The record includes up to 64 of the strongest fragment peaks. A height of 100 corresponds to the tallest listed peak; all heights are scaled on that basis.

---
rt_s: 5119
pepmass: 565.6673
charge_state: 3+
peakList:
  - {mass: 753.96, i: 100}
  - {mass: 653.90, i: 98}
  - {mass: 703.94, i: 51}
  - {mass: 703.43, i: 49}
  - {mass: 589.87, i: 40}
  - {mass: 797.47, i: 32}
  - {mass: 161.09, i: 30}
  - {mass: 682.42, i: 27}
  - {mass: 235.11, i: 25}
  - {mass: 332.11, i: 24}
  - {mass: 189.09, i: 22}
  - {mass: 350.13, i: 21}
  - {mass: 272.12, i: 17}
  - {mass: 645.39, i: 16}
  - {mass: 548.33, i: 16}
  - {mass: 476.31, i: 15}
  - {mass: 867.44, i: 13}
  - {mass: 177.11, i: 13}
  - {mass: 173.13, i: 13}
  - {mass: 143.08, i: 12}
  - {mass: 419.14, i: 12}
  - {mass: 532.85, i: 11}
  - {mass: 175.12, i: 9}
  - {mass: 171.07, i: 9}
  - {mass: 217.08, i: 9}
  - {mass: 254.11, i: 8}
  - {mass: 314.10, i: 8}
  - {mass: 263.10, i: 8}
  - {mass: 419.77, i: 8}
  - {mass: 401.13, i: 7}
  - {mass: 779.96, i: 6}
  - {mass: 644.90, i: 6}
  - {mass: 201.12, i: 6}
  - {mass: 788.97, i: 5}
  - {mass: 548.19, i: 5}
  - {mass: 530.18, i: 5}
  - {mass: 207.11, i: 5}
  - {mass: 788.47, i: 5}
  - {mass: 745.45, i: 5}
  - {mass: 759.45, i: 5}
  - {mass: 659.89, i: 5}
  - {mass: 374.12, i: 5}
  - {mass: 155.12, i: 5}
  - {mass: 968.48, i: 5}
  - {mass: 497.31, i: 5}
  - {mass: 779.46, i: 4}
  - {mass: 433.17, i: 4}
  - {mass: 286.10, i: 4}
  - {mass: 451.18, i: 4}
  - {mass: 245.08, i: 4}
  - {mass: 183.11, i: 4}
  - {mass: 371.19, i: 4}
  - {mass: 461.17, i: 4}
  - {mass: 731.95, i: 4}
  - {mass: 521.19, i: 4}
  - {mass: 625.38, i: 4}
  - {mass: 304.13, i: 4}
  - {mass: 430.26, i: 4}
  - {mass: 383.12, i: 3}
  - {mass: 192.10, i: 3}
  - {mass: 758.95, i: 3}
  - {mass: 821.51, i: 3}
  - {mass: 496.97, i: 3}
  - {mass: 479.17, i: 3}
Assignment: TSTVQNLLRPPIISR [near certain, 99%]
PTMs: none; Chemical formula: C74H131N23O22; Calculated monoisotopic mass: 1693.9839 Da; Error: -2.3 ppm; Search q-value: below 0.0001; Species: Homo sapiens; Observed mass: 1693.980 Da; Order not fixed by the main ion series: P10-S14
Marked peaks: 175.12 y1 +R | 682.42 y6 | 419.77 y7 2+ +R | 476.31 y8 2+ +L | 532.85 y9 2+ +L | 589.87 y10 2+ +N | 653.90 y11 2+ +Q | 703.43 y12 2+ +V | 753.96 y13 2+ +T | 797.47 y14 2+ +S | 189.09 b2 +TS | 644.90 y11-H2O 2+ | 645.39 y11-NH3 2+ | 745.45 y13-NH3 2+ | 788.47 y14-H2O 2+ | 171.07 b2-H2O | 272.12 b3-H2O | 371.19 b4-H2O | 161.09 a2 | 173.13 internal TV-CO | 183.11 internal TV-H2O | 201.12 internal TV | 703.94 y12 2+ iso1 | 788.97 y14-H2O 2+ iso1

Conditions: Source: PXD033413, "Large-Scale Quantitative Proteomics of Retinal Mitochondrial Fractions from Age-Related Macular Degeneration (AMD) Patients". Taxonomy: Homo sapiens. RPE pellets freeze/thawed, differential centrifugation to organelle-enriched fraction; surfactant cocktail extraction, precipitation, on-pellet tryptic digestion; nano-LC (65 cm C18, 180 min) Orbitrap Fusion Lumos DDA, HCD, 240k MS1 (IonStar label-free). Recorded for this sample: material: retinal pigment epithelium, organelle-enriched fraction; clinical group: no AMD (Minnesota Grading System stage 1). Protease for the digest: trypsin. Mass spectrometer used: Orbitrap Fusion Lumos.